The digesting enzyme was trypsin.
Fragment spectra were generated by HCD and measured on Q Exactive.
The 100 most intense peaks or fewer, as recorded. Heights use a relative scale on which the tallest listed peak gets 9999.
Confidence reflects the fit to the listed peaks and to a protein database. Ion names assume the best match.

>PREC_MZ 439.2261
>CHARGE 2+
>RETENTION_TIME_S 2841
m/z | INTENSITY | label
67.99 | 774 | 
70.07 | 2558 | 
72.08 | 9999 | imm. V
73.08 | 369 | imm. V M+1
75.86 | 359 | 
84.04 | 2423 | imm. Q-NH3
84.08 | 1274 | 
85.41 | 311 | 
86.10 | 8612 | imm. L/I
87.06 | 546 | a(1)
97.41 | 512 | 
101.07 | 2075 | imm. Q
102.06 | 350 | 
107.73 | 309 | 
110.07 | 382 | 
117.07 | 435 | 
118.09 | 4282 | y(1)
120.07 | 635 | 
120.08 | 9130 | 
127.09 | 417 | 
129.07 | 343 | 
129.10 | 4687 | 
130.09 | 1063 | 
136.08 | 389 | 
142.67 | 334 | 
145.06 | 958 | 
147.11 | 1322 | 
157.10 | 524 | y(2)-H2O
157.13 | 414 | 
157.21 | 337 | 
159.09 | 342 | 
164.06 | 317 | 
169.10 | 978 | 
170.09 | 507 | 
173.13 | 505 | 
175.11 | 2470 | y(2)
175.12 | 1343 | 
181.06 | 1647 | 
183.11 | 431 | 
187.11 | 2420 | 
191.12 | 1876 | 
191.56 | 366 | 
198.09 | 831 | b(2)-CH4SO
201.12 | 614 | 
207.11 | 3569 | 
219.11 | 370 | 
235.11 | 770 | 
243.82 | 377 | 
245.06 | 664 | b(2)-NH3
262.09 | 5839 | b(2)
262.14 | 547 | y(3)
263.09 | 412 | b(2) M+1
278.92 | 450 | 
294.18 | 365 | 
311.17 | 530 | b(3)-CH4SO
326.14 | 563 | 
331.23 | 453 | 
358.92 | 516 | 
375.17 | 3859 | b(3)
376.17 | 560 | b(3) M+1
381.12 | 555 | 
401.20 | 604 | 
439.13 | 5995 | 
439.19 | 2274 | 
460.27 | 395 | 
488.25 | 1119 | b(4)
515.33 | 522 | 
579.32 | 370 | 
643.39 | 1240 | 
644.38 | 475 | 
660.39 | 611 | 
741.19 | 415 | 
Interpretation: NM[+15.9949]LLQSGV (confidence 98%)
PTMs: oxidation on M2 | Formula: C36H64N10O13S | Monoisotopic mass: 876.4375 Da | Error: +0.2 ppm | Explained intensity: 43% | Bonds covered: 6 of 7 | Order not fixed by the main ion series: N1-M2